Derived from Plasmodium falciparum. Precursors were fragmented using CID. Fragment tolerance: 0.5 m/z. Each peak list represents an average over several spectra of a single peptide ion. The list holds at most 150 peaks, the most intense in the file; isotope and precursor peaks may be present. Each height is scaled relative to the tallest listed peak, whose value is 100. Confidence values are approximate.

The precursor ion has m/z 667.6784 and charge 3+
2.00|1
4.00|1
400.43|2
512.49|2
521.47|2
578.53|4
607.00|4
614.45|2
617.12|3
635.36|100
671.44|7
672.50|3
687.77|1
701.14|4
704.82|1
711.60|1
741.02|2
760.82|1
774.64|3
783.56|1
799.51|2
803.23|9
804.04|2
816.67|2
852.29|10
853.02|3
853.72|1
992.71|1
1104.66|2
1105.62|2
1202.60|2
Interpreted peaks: 614.45 (y6) | 671.44 (y7) | 799.51 (y8) | 521.47 (y10++) | 852.29 (y15++) | 1202.60 (b10) | 701.14 (y13-H3PO4++) | 774.64 (y14-H3PO4++) | 803.23 (y15-H3PO4++) | 578.53 (y16-H3PO4+++) | 1104.66 (b10-H3PO4) | 617.12 (b11-H3PO4++) | 635.36 (parent-H3PO4+++) | 672.50 (y7 13C) | 1105.62 (b10-H3PO4 13C)
What it could be: {"LGKGFT(ph)FEELKGAGLTPR": "fairly high, 90%"}
PTMs: phosphorylation on T6
Intensity explained: 87%
Backbone bonds with an ion: 5 of 17